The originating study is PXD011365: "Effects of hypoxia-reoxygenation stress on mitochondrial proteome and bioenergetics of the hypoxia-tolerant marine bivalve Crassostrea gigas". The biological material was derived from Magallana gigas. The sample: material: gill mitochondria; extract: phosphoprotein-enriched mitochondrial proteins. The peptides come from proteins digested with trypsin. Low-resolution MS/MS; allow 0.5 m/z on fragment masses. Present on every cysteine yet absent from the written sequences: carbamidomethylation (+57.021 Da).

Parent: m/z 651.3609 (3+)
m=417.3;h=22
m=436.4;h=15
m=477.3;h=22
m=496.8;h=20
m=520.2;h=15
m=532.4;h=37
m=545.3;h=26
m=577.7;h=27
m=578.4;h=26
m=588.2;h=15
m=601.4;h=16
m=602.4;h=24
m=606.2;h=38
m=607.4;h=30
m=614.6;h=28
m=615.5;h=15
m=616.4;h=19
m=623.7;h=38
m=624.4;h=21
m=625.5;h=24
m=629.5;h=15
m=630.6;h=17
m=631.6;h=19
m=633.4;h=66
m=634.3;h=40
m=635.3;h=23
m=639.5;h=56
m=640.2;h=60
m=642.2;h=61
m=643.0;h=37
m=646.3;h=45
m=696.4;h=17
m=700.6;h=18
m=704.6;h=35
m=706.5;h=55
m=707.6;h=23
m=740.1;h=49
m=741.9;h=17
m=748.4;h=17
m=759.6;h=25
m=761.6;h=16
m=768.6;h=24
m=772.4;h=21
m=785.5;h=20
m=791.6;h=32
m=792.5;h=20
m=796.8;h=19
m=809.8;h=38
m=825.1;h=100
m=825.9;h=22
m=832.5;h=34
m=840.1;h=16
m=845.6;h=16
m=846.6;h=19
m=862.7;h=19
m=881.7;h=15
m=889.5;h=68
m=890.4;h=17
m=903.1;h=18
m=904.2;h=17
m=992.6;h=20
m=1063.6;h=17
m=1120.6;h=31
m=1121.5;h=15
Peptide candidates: {"IPVIALVGNDAGWTQIER": 0.90}
Modifications: none; Calculated mass: 1951.0527 Da; Backbone bonds with an ion: 8 of 17; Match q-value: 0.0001; Precursor neutral mass: 1951.061 Da; Order not shown by the fragments: I1-V7, G8-D10, E17-R18
Marked peaks:
m=417.3;h=22 [y3]
m=436.4;h=15 [unknown]
m=477.3;h=22 [unknown]
m=496.8;h=20 [b10²⁺]
m=520.2;h=15 [unknown]
m=532.4;h=37 [b11²⁺]
m=545.3;h=26 [y4]
m=577.7;h=27 [unknown]
m=578.4;h=26 [unknown]
m=588.2;h=15 [unknown]
m=601.4;h=16 [unknown]
m=602.4;h=24 [unknown]
m=606.2;h=38 [unknown]
m=607.4;h=30 [unknown]
m=614.6;h=28 [unknown]
m=615.5;h=15 [unknown]
m=616.4;h=19 [unknown]
m=623.7;h=38 [y11²⁺]
m=624.4;h=21 [unknown]
m=625.5;h=24 [unknown]
m=629.5;h=15 [unknown]
m=630.6;h=17 [unknown]
m=631.6;h=19 [unknown]
m=633.4;h=66 [unknown]
m=634.3;h=40 [unknown]
m=635.3;h=23 [unknown]
m=639.5;h=56 [unknown]
m=640.2;h=60 [unknown]
m=642.2;h=61 [unknown]
m=643.0;h=37 [unknown]
m=646.3;h=45 [y5]
m=696.4;h=17 [unknown]
m=700.6;h=18 [unknown]
m=704.6;h=35 [b14²⁺]
m=706.5;h=55 [b7]
m=707.6;h=23 [b7 M+1]
m=740.1;h=49 [unknown]
m=741.9;h=17 [unknown]
m=748.4;h=17 [unknown]
m=759.6;h=25 [b15-H2O²⁺]
m=761.6;h=16 [unknown]
m=768.6;h=24 [b15²⁺]
m=772.4;h=21 [unknown]
m=785.5;h=20 [unknown]
m=791.6;h=32 [unknown]
m=792.5;h=20 [unknown]
m=796.8;h=19 [unknown]
m=809.8;h=38 [unknown]
m=825.1;h=100 [b16²⁺]
m=825.9;h=22 [unknown]
m=832.5;h=34 [y6]
m=840.1;h=16 [unknown]
m=845.6;h=16 [unknown]
m=846.6;h=19 [unknown]
m=862.7;h=19 [unknown]
m=881.7;h=15 [unknown]
m=889.5;h=68 [y7 or b17²⁺]
m=890.4;h=17 [unknown]
m=903.1;h=18 [unknown]
m=904.2;h=17 [unknown]
m=992.6;h=20 [b10]
m=1063.6;h=17 [b11]
m=1120.6;h=31 [b12]
m=1121.5;h=15 [b12 M+1]